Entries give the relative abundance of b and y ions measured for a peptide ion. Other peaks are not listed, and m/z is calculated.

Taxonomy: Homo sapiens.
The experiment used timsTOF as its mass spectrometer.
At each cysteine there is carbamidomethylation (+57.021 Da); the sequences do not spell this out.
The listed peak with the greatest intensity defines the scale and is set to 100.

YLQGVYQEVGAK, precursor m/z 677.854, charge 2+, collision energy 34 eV
[794.404, 63.9] [y7]
[893.473, 100.0] [y8]
[950.494, 74.7] [y9]
[1078.553, 47.0] [y10]
[1208.595, 41.0] [b11]

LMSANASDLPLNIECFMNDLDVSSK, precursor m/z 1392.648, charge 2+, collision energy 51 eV
[321.177, 100.0] [y3]
[420.245, 73.4] [y4]
[535.272, 32.8] [y5]
[588.281, 32.8] [b6]
[648.356, 66.4] [y6]
[763.383, 34.4] [y7]
[790.340, 52.3] [b8]
[877.426, 35.9] [y8]
[903.424, 25.0] [b9]
[1113.561, 59.4] [b11]
[1155.535, 36.7] [y10]
[1315.566, 42.2] [y11]
[1340.688, 35.2] [b13]
[1444.608, 30.5] [y12]

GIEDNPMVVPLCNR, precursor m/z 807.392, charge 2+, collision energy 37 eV
[562.277, 88.2] [y4]
[659.329, 98.0] [y5]
[757.319, 94.1] [b7]
[1052.508, 69.6] [b10]
[1085.559, 100.0] [y9]

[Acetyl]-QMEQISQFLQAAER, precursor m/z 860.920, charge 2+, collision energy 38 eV
[302.117, 20.9] [b2]
[304.162, 38.8] [y2]
[375.199, 18.1] [y3]
[431.159, 38.8] [b3]
[446.236, 100.0] [y4]
[559.218, 60.1] [b4]
[574.294, 17.7] [y5]
[672.302, 42.8] [b5]
[687.378, 39.2] [y6]
[759.334, 14.1] [b6]
[834.447, 76.2] [y7]
[887.393, 11.6] [b7]
[962.505, 23.0] [y8]
[1034.461, 23.2] [b8]
[1049.537, 48.5] [y9]
[1147.545, 6.8] [b9]
[1162.621, 45.8] [y10]
[1275.604, 11.0] [b10]
[1290.680, 28.9] [y11]
[1346.641, 13.1] [b11]
[1419.723, 14.1] [y12]

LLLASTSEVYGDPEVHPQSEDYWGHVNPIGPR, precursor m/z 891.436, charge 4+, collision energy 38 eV
[227.175, 71.2] [b2]
[340.259, 82.2] [b3]
[411.297, 100.0] [b4]
[442.277, 37.4] [y4]
[473.764, 53.5] [y9^2+]
[498.329, 34.5] [b5]
[539.330, 27.6] [y5]
[599.376, 41.9] [b6]
[648.336, 46.6] [y11^2+]
[653.373, 63.8] [y6]
[686.408, 12.1] [b7]
[752.441, 44.8] [y7]
[815.451, 32.2] [b8]
[856.430, 70.7] [b16^2+]
[889.500, 14.4] [y8]
[914.519, 39.1] [b9]
[926.442, 61.5] [y16^2+]
[946.522, 56.9] [y9]
[994.972, 50.6] [y17^2+]
[1077.023, 56.3] [b20^2+]
[1077.583, 17.2] [b10]
[1132.601, 20.7] [y10]
[1134.604, 41.9] [b11]
[1157.554, 49.4] [y20^2+]
[1243.578, 35.6] [y22^2+]
[1249.631, 26.4] [b12]
[1325.109, 59.8] [y23^2+]
[1337.619, 32.2] [b24^2+]
[1374.644, 46.0] [y24^2+]
[1439.165, 79.3] [y25^2+]
[1574.795, 12.1] [b15]

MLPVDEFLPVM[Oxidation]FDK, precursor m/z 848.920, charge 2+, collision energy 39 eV
[245.132, 49.1] [b2]
[409.208, 33.5] [y3]
[556.244, 53.1] [y4]
[556.280, 12.1] [b5]
[655.312, 25.9] [y5]
[685.323, 33.5] [b6]
[752.365, 100.0] [y6]
[832.391, 18.8] [b7]
[865.449, 46.4] [y7]
[945.475, 16.1] [b8]
[1012.517, 29.0] [y8]
[1141.560, 51.3] [y9]
[1256.587, 71.0] [y10]
[1355.655, 26.3] [y11]
[1452.708, 16.1] [y12]

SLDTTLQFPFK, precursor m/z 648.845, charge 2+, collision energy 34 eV
[294.181, 26.2] [y2]
[316.150, 27.4] [b3]
[391.234, 100.0] [y3]
[538.302, 58.3] [y4]
[631.330, 49.4] [b6]
[666.361, 33.9] [y5]
[779.445, 35.7] [y6]
[880.493, 23.2] [y7]
[981.540, 26.2] [y8]
[1096.567, 36.3] [y9]

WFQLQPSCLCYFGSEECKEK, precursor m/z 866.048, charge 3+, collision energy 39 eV
[334.155, 41.3] [b2]
[455.203, 26.4] [y7^2+]
[462.214, 29.5] [b3]
[483.713, 25.6] [y8^2+]
[557.248, 26.7] [y9^2+]
[564.281, 24.7] [y4]
[575.298, 23.9] [b4]
[638.779, 17.4] [y10^2+]
[693.324, 14.1] [y5]
[703.356, 31.7] [b5]
[718.795, 11.8] [y11^2+]
[775.337, 31.5] [y12^2+]
[822.366, 14.1] [y6]
[855.352, 42.7] [y13^2+]
[898.868, 36.5] [y14^2+]
[909.398, 15.7] [y7]
[947.394, 100.0] [y15^2+]
[966.420, 13.5] [y8]
[1011.424, 21.6] [y16^2+]
[1047.472, 18.5] [b8]
[1067.966, 43.3] [y17^2+]
[1113.488, 8.7] [y9]
[1131.995, 35.4] [y18^2+]
[1205.529, 22.8] [y19^2+]
[1225.516, 22.5] [b19^2+]
[1276.551, 11.0] [y10]
[1436.582, 12.6] [y11]
[1483.650, 9.8] [b11]

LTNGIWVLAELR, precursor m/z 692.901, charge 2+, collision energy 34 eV
[215.139, 17.3] [b2]
[288.203, 14.5] [y2]
[329.182, 8.8] [b3]
[386.203, 87.2] [b4]
[417.246, 34.1] [y3]
[488.283, 27.3] [y4]
[499.287, 24.3] [b5]
[601.367, 40.5] [y5]
[685.367, 5.4] [b6]
[700.435, 68.2] [y6]
[784.435, 14.5] [b7]
[886.515, 100.0] [y7]
[897.519, 7.1] [b8]
[968.556, 15.0] [b9]
[999.599, 23.2] [y8]
[1056.620, 15.7] [y9]
[1170.663, 7.5] [y10]
[1271.711, 12.9] [y11]

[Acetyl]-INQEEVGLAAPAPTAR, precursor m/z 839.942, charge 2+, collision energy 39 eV
[347.204, 37.3] [y3]
[398.203, 14.2] [b3]
[444.257, 53.9] [y4]
[515.294, 39.2] [y5]
[527.246, 43.1] [b4]
[612.346, 100.0] [y6]
[656.289, 14.7] [b5]
[683.383, 61.8] [y7]
[754.421, 26.5] [y8]
[755.357, 24.5] [b6]
[812.378, 75.0] [b7]
[867.505, 61.8] [y9]
[924.526, 70.1] [y10]
[925.463, 19.1] [b8]
[996.500, 41.2] [b9]
[1023.595, 45.1] [y11]
[1067.537, 19.1] [b10]
[1152.637, 16.2] [y12]
[1281.680, 22.5] [y13]
[1523.781, 30.4] [y15]